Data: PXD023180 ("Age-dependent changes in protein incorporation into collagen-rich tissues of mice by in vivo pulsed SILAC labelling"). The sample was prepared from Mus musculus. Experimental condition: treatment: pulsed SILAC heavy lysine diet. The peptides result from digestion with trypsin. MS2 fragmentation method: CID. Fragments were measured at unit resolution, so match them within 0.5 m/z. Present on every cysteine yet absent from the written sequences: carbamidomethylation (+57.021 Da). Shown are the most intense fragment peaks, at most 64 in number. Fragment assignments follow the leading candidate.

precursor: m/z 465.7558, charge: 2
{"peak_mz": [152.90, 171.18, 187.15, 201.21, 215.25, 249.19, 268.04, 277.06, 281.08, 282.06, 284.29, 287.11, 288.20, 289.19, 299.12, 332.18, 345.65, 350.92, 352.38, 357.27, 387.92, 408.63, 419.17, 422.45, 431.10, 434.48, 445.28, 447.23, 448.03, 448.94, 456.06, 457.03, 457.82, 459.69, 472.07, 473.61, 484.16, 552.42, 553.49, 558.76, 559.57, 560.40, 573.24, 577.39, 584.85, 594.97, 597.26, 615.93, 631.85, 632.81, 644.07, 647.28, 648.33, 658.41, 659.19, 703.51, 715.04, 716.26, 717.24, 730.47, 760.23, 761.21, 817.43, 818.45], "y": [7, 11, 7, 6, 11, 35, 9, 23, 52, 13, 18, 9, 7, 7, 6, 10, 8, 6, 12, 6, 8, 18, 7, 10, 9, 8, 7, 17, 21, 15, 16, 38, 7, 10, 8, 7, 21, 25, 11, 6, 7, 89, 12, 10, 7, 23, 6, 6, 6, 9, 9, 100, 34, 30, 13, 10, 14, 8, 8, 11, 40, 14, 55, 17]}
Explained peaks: 171.18: b2 | 284.29: y2 or b3 | 419.17: a4 | 447.23: b4 | 457.03: p-H2O 2+ | 484.16: y4 | 647.28: y5 | 648.33: y5 isotope | 760.23: y6 | 761.21: y6 isotope | 817.43: y7 | 818.45: y7 isotope
Leading candidate: LGIYEAMK(+6.02)
Reliability: confident, 98%
PTMs: a heavy SILAC label on K8; Formula: C36[13C]6H69N9O12S; Calculated monoisotopic mass: 929.4988 Da; Precursor error: -1.8 ppm; Matched intensity: 35%; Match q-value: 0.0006; Protein match: Desmoplakin (Dsp, E9Q557); Neutral mass: 929.497 Da; Residues whose order the peaks leave open: E5-K8